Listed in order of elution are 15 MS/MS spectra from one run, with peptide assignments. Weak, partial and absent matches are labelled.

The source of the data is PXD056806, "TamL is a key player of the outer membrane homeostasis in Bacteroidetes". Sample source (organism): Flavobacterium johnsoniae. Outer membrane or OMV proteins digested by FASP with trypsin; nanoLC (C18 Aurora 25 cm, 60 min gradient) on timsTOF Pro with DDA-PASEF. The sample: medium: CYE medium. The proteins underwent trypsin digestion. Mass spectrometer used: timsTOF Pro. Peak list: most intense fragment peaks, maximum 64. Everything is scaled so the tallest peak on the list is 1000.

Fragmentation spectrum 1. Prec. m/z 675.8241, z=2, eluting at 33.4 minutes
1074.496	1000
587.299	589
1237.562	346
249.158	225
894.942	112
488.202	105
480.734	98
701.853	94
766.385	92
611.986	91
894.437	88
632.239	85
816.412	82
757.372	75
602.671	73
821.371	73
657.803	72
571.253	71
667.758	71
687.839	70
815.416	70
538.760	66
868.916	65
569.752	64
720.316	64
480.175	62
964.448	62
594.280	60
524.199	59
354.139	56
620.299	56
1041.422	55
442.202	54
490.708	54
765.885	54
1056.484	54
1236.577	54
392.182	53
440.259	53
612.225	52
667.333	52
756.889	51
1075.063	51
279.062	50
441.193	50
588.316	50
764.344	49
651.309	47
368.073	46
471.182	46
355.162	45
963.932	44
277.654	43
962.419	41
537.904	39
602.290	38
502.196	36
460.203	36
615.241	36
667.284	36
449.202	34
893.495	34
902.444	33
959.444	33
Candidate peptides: {"LYN(deam)GSEVPVDEK": "secure, 99%"}
Neutral mass: 1349.634 Da
Annotation: 249.158 -> a2 | 392.182 -> b3 | 449.202 -> b4 | 587.299 -> y5 | 764.344 -> b7 | 815.416 -> y7 | 902.444 -> y8 | 1056.484 -> y10-H2O | 1074.496 -> y10 | 1237.562 -> y11

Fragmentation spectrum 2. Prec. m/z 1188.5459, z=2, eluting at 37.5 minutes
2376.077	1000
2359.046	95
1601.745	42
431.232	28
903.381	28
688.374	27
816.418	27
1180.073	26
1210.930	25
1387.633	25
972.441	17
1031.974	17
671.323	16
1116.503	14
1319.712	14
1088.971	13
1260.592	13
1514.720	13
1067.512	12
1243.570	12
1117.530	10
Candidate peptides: {"QDAANFQSQAQAN(deam)GQQWAQQR": "favoured, 70%", "QDAANFQSQAQANGQ(deam)QWAQQR": "outside chance, 10%"}
The peaks do not settle the modification site.
Neutral mass: 2375.077 Da
Annotation (first sequence): 431.232 -> y3 | 671.323 -> y5-NH3 | 816.418 -> y6 | 1116.503 -> y9 | 1514.720 -> y13 | 1601.745 -> y14 | 2376.077 -> precursor

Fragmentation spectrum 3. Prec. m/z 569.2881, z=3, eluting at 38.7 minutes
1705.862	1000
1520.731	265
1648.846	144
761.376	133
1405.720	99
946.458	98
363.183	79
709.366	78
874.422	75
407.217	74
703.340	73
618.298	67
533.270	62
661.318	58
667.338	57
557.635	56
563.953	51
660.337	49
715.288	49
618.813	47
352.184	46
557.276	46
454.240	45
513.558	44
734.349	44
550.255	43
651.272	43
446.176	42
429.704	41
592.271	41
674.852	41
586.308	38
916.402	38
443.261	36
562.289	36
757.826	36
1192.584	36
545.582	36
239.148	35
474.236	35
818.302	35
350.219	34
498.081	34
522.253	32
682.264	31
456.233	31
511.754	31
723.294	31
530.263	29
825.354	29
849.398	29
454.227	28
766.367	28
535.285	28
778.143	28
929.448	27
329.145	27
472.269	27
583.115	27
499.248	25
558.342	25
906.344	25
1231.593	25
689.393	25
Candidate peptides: {"GKDGINVFDVQKDN(deam)R": "probable, 95%"}
Neutral mass: 1704.842 Da
Annotation: 407.217 -> b8-H2O++ | 429.704 -> y7-NH3++ | 454.227 -> b5-NH3 | 511.754 -> y8++ | 533.270 -> y4 | 618.298 -> y10++ | 661.318 -> y5 | 667.338 -> b7-NH3 | 674.852 -> y11++ | 766.367 -> b14++ | 929.448 -> b9-NH3 | 946.458 -> b9 | 1405.720 -> y12 | 1520.731 -> y13 | 1648.846 -> y14 | 1705.862 -> precursor

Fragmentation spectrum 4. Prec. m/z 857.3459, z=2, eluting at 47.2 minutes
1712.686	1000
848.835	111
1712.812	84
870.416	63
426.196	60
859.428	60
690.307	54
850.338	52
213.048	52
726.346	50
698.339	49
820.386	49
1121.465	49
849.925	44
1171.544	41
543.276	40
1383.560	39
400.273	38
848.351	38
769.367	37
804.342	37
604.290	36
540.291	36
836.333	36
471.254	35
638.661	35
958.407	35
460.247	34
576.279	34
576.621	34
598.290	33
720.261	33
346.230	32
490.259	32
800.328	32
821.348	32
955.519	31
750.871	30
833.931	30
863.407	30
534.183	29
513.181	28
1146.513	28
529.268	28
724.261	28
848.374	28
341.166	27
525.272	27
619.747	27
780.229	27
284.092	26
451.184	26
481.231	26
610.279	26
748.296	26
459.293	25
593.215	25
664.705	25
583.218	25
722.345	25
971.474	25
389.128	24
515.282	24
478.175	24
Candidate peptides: {"NSEFDYHMN(deam)DDLGR": "favoured, 75%"}
Neutral mass: 1712.677 Da
Annotation: 460.247 -> y4 | 593.215 -> b5 | 690.307 -> y6 | 748.296 -> y12-NH3++ | 800.328 -> y13++ | 821.348 -> y7 | 848.351 -> precursor-H2O++ | 848.835 -> precursor-NH3++ | 958.407 -> y8 | 1121.465 -> y9 | 1383.560 -> y11

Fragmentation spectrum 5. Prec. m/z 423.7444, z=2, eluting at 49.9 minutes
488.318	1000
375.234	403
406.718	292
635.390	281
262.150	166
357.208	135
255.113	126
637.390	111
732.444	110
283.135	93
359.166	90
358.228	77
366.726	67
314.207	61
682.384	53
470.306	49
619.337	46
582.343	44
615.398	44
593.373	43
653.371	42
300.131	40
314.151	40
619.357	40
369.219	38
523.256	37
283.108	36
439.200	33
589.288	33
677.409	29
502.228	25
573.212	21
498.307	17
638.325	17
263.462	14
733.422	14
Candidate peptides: {"NPFLISR": "secure, 99%"}
Neutral mass: 845.474 Da
Annotation: 262.150 -> y2 | 314.207 -> int(LIS) | 359.166 -> b3 | 366.726 -> y6++ | 375.234 -> y3 | 470.306 -> y4-H2O | 488.318 -> y4 | 635.390 -> y5 | 732.444 -> y6

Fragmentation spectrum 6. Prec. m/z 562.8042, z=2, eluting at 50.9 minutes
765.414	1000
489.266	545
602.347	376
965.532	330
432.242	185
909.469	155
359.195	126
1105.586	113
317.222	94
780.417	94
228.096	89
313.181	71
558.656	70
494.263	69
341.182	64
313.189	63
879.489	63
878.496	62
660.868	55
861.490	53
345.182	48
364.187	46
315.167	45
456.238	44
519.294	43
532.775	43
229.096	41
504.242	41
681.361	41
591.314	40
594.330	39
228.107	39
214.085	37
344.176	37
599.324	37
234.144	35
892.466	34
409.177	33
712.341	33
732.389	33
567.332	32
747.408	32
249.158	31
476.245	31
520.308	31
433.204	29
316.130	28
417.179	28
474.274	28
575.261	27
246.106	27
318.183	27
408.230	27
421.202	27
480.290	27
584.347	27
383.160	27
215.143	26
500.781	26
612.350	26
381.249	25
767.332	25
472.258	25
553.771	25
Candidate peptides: {"TIEVSNFVSK with an M+1 precursor": "favoured, 70%"}
Neutral mass: 1123.594 Da (M+1 peak)
Annotation: 215.143 -> b2 | 234.144 -> y2 | 341.182 -> y6++ | 344.176 -> b3 | 480.290 -> y4 | 594.330 -> y5 | 681.361 -> y6 | 780.417 -> y7 | 909.469 -> y8

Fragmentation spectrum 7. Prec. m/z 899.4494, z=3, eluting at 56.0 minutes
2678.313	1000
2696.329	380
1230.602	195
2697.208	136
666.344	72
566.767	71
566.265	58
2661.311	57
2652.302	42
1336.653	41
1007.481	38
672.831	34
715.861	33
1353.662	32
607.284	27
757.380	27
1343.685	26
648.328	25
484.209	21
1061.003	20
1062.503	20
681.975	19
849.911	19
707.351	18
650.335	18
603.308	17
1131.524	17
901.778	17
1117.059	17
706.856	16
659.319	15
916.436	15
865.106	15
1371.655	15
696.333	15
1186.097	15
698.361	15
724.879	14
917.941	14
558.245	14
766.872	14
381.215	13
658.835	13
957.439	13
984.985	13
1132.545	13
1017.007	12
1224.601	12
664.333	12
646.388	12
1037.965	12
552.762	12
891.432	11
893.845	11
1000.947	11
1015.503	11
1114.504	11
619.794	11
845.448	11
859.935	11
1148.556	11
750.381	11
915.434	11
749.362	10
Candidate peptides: unassigned
Neutral mass: 2695.326 Da

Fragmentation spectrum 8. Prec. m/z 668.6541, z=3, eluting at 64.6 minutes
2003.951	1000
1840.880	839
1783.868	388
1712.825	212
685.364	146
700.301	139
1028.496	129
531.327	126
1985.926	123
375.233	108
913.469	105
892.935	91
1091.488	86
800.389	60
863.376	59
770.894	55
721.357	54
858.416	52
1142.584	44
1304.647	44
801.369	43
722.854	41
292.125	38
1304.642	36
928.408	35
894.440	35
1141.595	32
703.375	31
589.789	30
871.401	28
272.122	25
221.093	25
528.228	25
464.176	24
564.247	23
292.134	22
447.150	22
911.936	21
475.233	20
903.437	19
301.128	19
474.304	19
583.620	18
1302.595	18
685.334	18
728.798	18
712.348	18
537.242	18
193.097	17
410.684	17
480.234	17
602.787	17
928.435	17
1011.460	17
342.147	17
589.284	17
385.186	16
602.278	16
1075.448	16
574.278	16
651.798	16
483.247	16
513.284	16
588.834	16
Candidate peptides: {"YGAGDVHYLDLDGD(-h2o)GVISR": "favoured, 65%", "YGAGDVHYLDLD(-h2o)GDGVISR": "outside chance, 25%"}
The peaks do not settle the modification site.
Neutral mass: 2002.940 Da
Annotation (first sequence): 193.097 -> a2 | 221.093 -> b2 | 272.122 -> int(GDV) | 292.125 -> b3 | 301.128 -> int(HY) | 375.233 -> y3 | 464.176 -> b5 | 474.304 -> y4 | 513.284 -> int(VHYL) | 531.327 -> y5 | 537.242 -> b10-H2O++ | 602.787 -> b11++ | 685.364 -> y7 | 700.301 -> b7 | 712.348 -> y13-H2O++ | 721.357 -> y13++ | 770.894 -> y14++ | 800.389 -> y8 | 863.376 -> b8 | 911.936 -> y18-H2O++ | 913.469 -> y9 | 1011.460 -> y10-NH3 | 1028.496 -> y10 | 1091.488 -> b10 | 1141.595 -> y11 | 1304.647 -> y12 | 1712.825 -> y16 | 1783.868 -> y17 | 1840.880 -> y18 | 2003.951 -> precursor

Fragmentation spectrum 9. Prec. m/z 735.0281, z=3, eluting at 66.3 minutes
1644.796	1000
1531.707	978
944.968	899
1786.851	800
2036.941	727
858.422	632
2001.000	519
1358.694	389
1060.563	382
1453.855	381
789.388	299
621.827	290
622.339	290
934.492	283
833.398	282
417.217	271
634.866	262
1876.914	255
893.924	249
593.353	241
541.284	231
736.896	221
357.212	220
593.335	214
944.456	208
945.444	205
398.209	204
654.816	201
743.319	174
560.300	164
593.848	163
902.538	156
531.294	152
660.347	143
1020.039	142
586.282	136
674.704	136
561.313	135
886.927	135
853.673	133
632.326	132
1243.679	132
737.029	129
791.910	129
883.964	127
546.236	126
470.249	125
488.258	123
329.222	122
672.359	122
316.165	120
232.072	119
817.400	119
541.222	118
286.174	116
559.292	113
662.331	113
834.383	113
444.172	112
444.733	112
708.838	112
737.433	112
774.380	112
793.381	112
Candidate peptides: {"AMITAALN(deam)GELDNVEYVNHK": "secure, 98%"}
Neutral mass: 2202.062 Da
Annotation: 286.174 -> int(ITA) | 316.165 -> b3 | 357.212 -> int(ITAA) | 398.209 -> y3 | 417.217 -> b4 | 444.733 -> y7++ | 470.249 -> b5-H2O | 488.258 -> b5 | 531.294 -> a6 | 541.284 -> b6-H2O | 559.292 -> b6 | 660.347 -> y5 | 708.838 -> y12++ | 789.388 -> y6 | 858.422 -> y15++ | 893.924 -> y16++ | 944.456 -> y17++ | 1531.707 -> y13 | 1644.796 -> y14 | 1786.851 -> y16 | 2001.000 -> y18

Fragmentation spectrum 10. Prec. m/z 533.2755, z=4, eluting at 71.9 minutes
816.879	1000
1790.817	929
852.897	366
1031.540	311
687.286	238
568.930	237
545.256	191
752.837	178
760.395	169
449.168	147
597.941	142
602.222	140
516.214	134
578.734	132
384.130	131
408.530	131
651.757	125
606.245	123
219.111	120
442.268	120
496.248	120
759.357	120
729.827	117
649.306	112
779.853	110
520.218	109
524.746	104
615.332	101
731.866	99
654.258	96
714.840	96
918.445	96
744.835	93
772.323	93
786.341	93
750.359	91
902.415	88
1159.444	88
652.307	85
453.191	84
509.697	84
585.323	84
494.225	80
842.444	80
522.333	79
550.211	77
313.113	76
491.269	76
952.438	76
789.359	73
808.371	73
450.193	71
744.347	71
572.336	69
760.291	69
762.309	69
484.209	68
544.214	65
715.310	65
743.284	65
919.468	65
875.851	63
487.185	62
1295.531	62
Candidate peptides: {"LLLSAN(deam)GYHEIGMDHFALK": "outside chance, 25%"}
Neutral mass: 2129.073 Da
Annotation: 384.130 -> int(MDH) | 750.359 -> y13-H2O++ | 759.357 -> y13++ | 808.371 -> y14-NH3++ | 816.879 -> y14++ | 918.445 -> y8 | 952.438 -> y17++ | 1031.540 -> y9 | 1790.817 -> y16

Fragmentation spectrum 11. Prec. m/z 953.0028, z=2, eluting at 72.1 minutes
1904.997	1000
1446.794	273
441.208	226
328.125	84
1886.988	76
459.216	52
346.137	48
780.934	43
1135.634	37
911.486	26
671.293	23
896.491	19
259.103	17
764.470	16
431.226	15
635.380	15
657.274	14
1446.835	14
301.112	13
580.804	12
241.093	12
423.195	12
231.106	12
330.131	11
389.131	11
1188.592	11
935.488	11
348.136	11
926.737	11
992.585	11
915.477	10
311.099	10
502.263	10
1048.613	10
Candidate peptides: {"NSGSIPDVSGLDKVEFLK": "probable, 90%"}
Neutral mass: 1903.991 Da
Annotation: 231.106 -> a3 | 241.093 -> b3-H2O | 259.103 -> b3 | 328.125 -> b4-H2O | 346.137 -> b4 | 431.226 -> a5 | 441.208 -> b5-H2O | 459.216 -> b5 | 635.380 -> y5 | 671.293 -> b7 | 1048.613 -> y9 | 1135.634 -> y10 | 1446.794 -> y13 | 1904.997 -> precursor

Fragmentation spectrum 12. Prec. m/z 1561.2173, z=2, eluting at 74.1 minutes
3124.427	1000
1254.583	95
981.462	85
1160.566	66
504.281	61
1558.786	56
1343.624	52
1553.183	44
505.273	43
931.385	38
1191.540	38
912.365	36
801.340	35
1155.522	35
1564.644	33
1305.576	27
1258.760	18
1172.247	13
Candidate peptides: {"YFESSSTQ(deam)FINGAPYQVGYFTNDSQAAK": "favoured, 70%", "YFESSSTQFIN(deam)GAPYQVGYFTNDSQAAK": "outside chance, 10%"}
The peaks do not settle the modification site.
Neutral mass: 3120.420 Da
Annotation (first sequence): 504.281 -> y5 | 931.385 -> b8 | 981.462 -> y9 | 1160.566 -> y21++ | 1191.540 -> b10 | 1254.583 -> y23++ | 1305.576 -> b11

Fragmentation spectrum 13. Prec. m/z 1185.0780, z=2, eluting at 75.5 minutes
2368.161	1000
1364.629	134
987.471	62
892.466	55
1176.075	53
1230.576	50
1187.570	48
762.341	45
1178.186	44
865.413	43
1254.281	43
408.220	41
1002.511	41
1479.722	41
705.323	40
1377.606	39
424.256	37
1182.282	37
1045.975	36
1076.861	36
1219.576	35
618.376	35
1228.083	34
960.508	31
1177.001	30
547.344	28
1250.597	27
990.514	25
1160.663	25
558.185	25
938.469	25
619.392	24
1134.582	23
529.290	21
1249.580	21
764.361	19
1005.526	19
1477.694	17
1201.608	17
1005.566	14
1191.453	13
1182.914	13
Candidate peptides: {"FFAENLGILDNN(deam)TADDAVTTVK": "uncertain, 50%", "FFAENLGILDN(deam)NTADDAVTTVK": "outside chance, 35%"}
The peaks do not settle the modification site.
Neutral mass: 2368.141 Da
Annotation (first sequence): 547.344 -> y5 | 618.376 -> y6 | 705.323 -> b6-NH3 | 762.341 -> b7-NH3 | 892.466 -> b8 | 1002.511 -> y19++ | 1005.526 -> b9 | 1176.075 -> precursor-H2O++ | 1249.580 -> y12 | 1364.629 -> y13 | 1477.694 -> y14

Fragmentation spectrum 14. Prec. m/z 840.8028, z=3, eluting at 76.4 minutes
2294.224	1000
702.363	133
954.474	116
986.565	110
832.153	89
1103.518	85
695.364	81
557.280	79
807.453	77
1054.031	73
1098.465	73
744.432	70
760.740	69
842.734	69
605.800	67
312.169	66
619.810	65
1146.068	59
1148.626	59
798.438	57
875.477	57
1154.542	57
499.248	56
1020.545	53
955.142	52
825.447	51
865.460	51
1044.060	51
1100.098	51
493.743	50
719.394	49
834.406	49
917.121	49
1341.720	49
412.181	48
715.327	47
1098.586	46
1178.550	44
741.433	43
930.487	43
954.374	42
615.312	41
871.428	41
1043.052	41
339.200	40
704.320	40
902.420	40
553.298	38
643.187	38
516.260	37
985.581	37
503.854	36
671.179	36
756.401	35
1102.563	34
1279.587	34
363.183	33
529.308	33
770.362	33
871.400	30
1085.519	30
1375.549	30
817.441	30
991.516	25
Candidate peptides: none found
Neutral mass: 2519.387 Da

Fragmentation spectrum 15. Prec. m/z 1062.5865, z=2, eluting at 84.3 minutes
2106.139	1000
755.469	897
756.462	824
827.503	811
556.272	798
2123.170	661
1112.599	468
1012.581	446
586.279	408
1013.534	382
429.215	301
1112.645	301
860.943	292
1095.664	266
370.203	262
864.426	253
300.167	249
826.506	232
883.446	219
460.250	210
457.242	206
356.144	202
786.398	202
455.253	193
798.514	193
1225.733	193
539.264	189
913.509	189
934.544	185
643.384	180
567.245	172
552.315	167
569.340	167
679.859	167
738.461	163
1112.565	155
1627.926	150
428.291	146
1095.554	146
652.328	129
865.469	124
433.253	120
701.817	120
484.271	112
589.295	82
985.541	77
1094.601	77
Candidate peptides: {"NAIAESLSNLVWAPIIN(deam)GLK": "uncertain, 45%"}
Neutral mass: 2123.158 Da
Annotation: 370.203 -> b4 | 586.279 -> b6 | 755.469 -> y7 | 786.398 -> b8 | 826.506 -> y8 | 913.509 -> y17++ | 1012.581 -> y9 | 1013.534 -> b10 | 1094.601 -> b11-H2O | 1095.554 -> b11-NH3 | 1112.599 -> b11